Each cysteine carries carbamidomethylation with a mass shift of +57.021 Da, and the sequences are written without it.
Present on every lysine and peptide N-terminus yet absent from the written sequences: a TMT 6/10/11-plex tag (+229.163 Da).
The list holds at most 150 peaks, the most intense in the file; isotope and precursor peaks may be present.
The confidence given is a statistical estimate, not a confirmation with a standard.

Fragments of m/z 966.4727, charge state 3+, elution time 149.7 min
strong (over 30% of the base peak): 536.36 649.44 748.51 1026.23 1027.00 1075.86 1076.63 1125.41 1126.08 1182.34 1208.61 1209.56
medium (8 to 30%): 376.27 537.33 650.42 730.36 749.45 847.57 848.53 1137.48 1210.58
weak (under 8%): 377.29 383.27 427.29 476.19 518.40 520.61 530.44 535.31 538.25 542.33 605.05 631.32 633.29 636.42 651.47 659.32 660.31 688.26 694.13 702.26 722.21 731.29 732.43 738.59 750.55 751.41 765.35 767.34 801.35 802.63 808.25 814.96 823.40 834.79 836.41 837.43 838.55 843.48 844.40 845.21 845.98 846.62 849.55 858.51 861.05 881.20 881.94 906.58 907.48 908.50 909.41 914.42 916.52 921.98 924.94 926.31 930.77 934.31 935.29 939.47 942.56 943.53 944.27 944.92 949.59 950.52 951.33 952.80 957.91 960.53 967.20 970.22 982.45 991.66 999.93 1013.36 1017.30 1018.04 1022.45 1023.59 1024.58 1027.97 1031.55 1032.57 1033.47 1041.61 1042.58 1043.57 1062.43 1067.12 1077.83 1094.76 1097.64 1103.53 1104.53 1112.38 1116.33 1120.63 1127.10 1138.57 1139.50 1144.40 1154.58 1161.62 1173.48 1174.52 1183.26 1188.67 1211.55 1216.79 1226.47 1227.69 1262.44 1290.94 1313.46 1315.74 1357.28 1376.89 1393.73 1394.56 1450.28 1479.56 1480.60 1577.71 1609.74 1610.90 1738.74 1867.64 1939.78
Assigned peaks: 376.27: y1 +K; 536.36: y2 +C; 649.44: y3 +L; 748.51: y4 +V; 847.57: y5 +V; 476.19: b2 +M[Oxidation]V; 765.35: b4 +CE; 836.41: b5 +A; 907.48: b6 +A; 1022.45: b7 +D; 1137.48: b8 +D; 1208.61: b9 +A; 1026.23: b17^2; 1075.86: b18^2 +V; 1125.41: b19^2 +V; 730.36: y4-H2O; 924.94: b15-H2O^2; 537.33: y2 M+1; 650.42: y3 M+1; 731.29: y4-H2O M+1; 837.43: b5 M+1; 848.53: y5 M+1; 1023.59: b7 M+1; 1138.57: b8 M+1
Likeliest peptide: M[Oxidation]VCEAADDAPSSEEEAIVVLCK
Match confidence: 99%
PTMs: oxidation on M1 | Molecular formula: C115[13C]8H203N27[15N]2O44S3 | Intensity explained: 41% | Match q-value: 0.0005 | Protein: Nucleolar pre-ribosomal-associated protein 1 (URB1, O60287) | Taxon: Homo sapiens

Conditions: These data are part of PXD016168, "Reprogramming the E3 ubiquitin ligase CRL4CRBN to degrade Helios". The origin of the sample is Homo sapiens. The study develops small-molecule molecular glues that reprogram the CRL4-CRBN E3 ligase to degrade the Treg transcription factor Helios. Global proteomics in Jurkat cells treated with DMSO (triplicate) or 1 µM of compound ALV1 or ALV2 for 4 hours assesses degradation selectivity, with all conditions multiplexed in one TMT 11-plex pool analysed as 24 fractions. Sample conditions: run type: fraction series; strain: Jurkat; material: cells; health: T-cell acute lymphoblastic leukemia cell line; time: 4 hours; tmt channels: vehicle (DMSO) x3, ALV1 1 µM, ALV2 1 µM; fraction: 24. Cleaved with trypsin. Mass spectrometer Orbitrap Fusion Lumos, fragmentation CID. Fragment masses are of low resolution, good to about 0.5 m/z.